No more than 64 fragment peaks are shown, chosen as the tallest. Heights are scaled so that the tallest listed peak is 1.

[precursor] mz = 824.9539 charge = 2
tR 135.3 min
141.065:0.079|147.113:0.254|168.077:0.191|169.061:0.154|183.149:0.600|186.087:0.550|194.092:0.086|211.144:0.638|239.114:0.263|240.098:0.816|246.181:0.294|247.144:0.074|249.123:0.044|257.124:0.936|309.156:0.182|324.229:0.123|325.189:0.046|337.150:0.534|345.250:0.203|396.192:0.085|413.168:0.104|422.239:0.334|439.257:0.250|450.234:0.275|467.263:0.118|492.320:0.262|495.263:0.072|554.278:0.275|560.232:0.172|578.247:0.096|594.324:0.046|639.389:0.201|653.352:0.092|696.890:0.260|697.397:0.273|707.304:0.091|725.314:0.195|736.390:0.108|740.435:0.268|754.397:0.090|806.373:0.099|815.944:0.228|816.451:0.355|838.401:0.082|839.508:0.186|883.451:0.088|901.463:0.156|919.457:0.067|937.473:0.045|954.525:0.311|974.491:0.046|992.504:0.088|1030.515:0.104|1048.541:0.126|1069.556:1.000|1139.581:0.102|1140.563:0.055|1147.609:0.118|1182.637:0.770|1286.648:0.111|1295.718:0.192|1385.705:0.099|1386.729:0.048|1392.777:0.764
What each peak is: y1 +K 147.113; y2 +V 246.181; y3 +V 345.250; y4 +F 492.320; y5 +F 639.389; y6 +T 740.435; y7 +V 839.508; y8 +D 954.525; y9 +D 1069.556; y10 +I 1182.637; y11 +L 1295.718; y12 +P 1392.777; y12 2+ 696.890; b2 +QG 186.087; b3 +A 257.124; b5 +PL 467.263; b2-H2O 168.077; b2-NH3 169.061; b3-H2O 239.114; b3-NH3 240.098; b4-NH3 337.150; b5-NH3 450.234; b10-H2O 992.504; b11-H2O 1139.581; b11-NH3 1140.563; b12-H2O 1286.648; b13-H2O 1385.705; parent-H2O 2+ 815.944; int PL-CO 183.149; int PL 211.144; int FV 247.144; int TF 249.123; int PLI 324.229; int TFF 396.192; int PLID 439.257; int VTFF 495.263; int PLIDD 554.278; int PLIDDV 653.352; y12 2+ isotope 697.397; parent-H2O 2+ isotope 816.451
Proposed peptide: QGAPLIDDVTFFVVK
How sure: high, 99%
Alternatives: none in contention
Formula: C78H121N17O22 | Mass error: +3.7 ppm | Intensity explained: 83% | Bond coverage: 13 of 14 | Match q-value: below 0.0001 | Protein match: Sigma factor sigB regulation protein rsbU (B9G79_07190, A0A1Z3N7H7) | Position in protein: 568-582 | Taxon: Bdellovibrio bacteriovorus | Order not shown by the fragments: Q1-G2

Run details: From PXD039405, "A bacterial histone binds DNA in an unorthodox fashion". Conditions of this sample: organism: Bdellovibrio bacteriovorus; material: cells; extract: whole cell extract; method: Q Exactive, HCD, 120 min gradient. Protease used: trypsin. Peptides were fragmented with HCD.